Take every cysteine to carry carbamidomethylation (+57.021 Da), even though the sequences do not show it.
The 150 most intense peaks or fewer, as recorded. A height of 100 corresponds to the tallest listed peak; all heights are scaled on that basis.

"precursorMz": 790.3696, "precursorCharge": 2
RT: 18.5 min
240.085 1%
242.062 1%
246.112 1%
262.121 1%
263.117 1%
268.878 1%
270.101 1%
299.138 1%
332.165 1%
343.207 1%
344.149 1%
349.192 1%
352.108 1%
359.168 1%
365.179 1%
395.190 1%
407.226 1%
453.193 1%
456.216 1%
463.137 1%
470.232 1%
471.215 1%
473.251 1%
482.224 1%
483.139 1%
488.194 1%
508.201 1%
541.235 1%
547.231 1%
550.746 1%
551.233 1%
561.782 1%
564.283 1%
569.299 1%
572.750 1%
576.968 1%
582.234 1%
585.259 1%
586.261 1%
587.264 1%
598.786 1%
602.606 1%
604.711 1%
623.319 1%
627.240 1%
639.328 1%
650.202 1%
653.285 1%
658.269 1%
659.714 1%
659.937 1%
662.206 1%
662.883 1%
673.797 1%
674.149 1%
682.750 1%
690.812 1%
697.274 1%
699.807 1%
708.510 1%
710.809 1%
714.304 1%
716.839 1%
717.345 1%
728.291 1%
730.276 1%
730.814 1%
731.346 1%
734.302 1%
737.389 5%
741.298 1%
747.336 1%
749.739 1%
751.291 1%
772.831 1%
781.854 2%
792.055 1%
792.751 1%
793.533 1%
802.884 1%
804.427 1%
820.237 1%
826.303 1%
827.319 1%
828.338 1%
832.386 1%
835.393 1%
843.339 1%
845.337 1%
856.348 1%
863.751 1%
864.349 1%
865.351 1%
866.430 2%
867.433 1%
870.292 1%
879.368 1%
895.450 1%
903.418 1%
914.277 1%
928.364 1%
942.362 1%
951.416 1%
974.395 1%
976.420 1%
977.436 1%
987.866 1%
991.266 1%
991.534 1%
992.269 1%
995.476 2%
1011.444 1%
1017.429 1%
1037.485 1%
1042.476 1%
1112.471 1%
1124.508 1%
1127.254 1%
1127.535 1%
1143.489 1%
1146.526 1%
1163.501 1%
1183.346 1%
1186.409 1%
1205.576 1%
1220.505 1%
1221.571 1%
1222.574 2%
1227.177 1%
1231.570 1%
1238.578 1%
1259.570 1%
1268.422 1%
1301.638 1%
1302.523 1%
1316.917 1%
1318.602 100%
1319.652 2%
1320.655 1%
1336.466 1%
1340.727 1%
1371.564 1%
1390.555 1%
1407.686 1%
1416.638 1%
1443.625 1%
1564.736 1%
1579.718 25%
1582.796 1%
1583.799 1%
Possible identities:
#1 FNPPEEEPAPEPAR, 0.90
Chemical formula: C70H102N18O24; Theoretical neutral mass: 1578.7314 Da; Precursor mass error: -4.3 ppm; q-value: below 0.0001; Measured neutral mass: 1578.725 Da; Order not shown by the fragments: N2-P3, P8-A9, P10-E11, P12-R14
Ions assigned:
343.207	y3 +PAR
569.299	y5 +PE
737.389	y7 +PA
866.430	y8 +E
995.476	y9 +E
1124.508	y10 +E
1221.571	y11 +P
716.839	y13²⁺ +NP
359.168	b3 +FNP
456.216	b4 +P
585.259	b5 +E
714.304	b6 +E
843.339	b7 +E
1011.444	b9 +PA
697.274	b6-NH3
1220.505	b11-NH3
781.854	parent-NH3²⁺
1579.718	parent
395.190	internal EPAP
453.193	internal PPEE
582.234	internal PPEEE
867.433	y8 13C

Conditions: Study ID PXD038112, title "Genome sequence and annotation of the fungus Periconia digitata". Source organism: Periconia digitata. Experimental condition: strain: Y3 (CNCM I-4278); material: mycelium. Digestion: trypsin. Measured on timsTOF Pro.